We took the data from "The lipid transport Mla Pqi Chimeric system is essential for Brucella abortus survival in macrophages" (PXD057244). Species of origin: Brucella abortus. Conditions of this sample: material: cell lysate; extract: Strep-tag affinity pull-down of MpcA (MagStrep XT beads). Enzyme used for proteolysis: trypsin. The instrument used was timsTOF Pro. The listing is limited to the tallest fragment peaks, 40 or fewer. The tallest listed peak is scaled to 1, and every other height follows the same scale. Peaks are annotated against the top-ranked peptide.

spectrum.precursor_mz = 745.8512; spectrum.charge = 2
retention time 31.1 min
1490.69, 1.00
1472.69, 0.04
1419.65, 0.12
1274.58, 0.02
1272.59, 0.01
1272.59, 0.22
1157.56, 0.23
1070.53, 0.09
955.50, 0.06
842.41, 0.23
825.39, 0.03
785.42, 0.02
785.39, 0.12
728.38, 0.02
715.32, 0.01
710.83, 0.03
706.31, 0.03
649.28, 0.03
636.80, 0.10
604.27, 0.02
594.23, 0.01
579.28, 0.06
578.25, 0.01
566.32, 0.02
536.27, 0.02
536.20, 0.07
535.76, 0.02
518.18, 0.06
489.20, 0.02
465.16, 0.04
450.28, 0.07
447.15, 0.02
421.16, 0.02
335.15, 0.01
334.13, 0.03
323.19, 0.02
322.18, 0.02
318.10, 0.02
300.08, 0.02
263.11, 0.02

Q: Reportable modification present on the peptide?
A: None to report.

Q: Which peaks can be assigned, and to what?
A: y2 +FR 322.18; y3 +K 450.28; y5 +YD 728.38; y6 +G 785.39; y7 +G 842.41; y8 +L 955.50; y9 +D 1070.53; y9^2 535.76; y10 +S 1157.56; y10^2 579.28; y11 +D 1272.59; y11^2 636.80; y12 +F 1419.65; b4 421.16; b5 +D 536.20; b6 +L 649.28; b7 +G 706.31; y7-NH3 825.39; b5-H2O 518.18; p 1490.69

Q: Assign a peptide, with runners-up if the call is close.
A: AFDSDLGGYDKFR
Confidence: near certain, 99%

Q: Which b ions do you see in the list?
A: b4, b5, b6 and b7.